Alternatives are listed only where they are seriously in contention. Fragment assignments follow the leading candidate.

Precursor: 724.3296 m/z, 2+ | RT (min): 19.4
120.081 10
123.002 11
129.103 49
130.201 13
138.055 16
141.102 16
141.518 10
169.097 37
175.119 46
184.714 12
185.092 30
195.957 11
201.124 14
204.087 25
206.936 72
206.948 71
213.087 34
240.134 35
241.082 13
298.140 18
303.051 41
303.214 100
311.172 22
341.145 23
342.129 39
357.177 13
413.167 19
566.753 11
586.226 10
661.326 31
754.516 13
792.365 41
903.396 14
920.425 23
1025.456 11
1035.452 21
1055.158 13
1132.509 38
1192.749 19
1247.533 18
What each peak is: 175.12 y1 +R, 303.21 y2 +K, 661.33 y5 +NED, 792.37 y6 +M, 920.43 y7 +Q, 1035.45 y8 +D, 1132.51 y9 +P, 566.75 y9^2, 1247.53 y10 +D, 201.12 b2 +LS, 903.40 y7-NH3, 298.14 b3-H2O, 341.15 int(PDQ), 586.23 int(PDQMN)
Candidate: LSDPDQMNEDKR (confidence 99%)
Mods: none; Molecular formula: C57H94N18O24S; Calculated monoisotopic mass: 1446.6409 Da; Mass error: +2.6 ppm; Share of listed intensity explained: 39%; Bonds covered: 8 of 11; Protein match: Pro-glucagon (GCG, P01275); Protein positions: 41-52; Protein's organism: Homo sapiens; Specificity: one end was not made by the enzyme; Order taken from the database: L1-S2, N8-D10

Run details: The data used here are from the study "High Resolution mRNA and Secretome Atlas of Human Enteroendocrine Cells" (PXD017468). Organism(s): Homo sapiens. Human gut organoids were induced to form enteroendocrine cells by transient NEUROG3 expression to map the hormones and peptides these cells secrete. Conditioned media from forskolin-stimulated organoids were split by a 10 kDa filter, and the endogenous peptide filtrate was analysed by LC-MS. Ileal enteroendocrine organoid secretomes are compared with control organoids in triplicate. Conditions of this sample: material: organoid conditioned medium; treatment: forskolin; dose: 10 µM; time: 24 h secretion after 5 days differentiation; extract: 10 kDa filtrate, endogenous peptides. Proteins were digested with trypsin. Fragmentation: HCD; instrument: Q Exactive HF.